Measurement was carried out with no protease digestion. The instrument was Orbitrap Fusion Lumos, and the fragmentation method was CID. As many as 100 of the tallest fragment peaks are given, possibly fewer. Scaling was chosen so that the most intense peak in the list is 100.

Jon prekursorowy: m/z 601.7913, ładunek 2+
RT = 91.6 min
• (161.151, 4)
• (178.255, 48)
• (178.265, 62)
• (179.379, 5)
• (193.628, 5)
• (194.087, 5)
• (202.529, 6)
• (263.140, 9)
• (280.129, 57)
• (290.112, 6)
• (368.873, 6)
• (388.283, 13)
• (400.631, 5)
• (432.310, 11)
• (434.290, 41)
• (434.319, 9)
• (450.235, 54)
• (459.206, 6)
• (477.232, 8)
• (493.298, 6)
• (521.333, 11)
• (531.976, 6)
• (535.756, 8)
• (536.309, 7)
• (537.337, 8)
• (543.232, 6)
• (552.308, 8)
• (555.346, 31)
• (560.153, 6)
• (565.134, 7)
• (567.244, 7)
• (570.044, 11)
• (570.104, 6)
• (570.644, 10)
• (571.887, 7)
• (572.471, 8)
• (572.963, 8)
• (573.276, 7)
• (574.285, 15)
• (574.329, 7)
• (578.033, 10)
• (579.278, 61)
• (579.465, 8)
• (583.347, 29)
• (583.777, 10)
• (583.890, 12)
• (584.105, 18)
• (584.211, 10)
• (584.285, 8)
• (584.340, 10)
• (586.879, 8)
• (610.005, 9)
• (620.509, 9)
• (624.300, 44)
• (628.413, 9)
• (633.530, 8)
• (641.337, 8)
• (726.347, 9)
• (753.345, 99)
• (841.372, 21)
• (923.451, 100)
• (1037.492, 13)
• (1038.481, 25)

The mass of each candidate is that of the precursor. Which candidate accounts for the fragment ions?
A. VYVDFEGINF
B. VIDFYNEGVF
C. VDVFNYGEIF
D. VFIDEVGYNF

A. Matched b and y ion counts: 11 for A, 1 for B, 1 for C and 3 for D.

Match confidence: 99%
Ion assignments:
263.140 b2
280.129 y2
450.235 y4
477.232 b4
579.278 y5
624.300 b5
726.347 y6
753.345 b6
841.372 y7
923.451 b8
1037.492 b9